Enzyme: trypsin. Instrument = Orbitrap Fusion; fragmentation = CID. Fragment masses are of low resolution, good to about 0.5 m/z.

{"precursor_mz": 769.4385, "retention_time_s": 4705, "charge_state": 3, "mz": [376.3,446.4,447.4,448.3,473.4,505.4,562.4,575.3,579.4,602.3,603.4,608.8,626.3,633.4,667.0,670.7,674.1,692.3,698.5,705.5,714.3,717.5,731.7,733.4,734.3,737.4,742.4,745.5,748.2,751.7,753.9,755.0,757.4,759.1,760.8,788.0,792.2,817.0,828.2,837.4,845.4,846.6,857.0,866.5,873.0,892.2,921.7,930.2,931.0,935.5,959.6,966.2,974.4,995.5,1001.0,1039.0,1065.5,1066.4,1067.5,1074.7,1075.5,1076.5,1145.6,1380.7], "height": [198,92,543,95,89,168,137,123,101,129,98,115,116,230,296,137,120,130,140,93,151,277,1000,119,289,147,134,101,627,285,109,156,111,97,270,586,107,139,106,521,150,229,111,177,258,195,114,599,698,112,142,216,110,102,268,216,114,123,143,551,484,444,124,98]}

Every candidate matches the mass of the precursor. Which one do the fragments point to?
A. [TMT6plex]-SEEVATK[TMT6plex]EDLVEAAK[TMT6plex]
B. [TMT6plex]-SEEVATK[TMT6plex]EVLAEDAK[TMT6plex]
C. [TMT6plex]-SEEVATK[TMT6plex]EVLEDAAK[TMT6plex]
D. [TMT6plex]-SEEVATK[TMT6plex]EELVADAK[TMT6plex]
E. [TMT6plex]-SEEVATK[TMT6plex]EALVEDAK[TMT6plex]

[TMT6plex]-SEEVATK[TMT6plex]EELVADAK[TMT6plex], choice D.

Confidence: near certain
Interpreted peaks:
| m/z | ion |
|---|---|
| 376.3 | y1 |
| 447.4 | y2 |
| 562.4 | y3 |
| 633.4 | y4 |
| 817.0 | y11^2 |
| 866.5 | y12^2 |
| 995.5 | y14^2 |
| 446.4 | b2 |
| 575.3 | b3 |
| 745.5 | b5 |
| 846.6 | b6 |
| 602.3 | b7^2 |
| 667.0 | b8^2 |
| 731.7 | b9^2 |
| 788.0 | b10^2 |
| 837.4 | b11^2 |
| 873.0 | b12^2 |
| 966.2 | b14^2 |
| 921.7 | b13-H2O^2 |
| 931.0 | y13^2 or b13^2 |
| 448.3 | y2+i |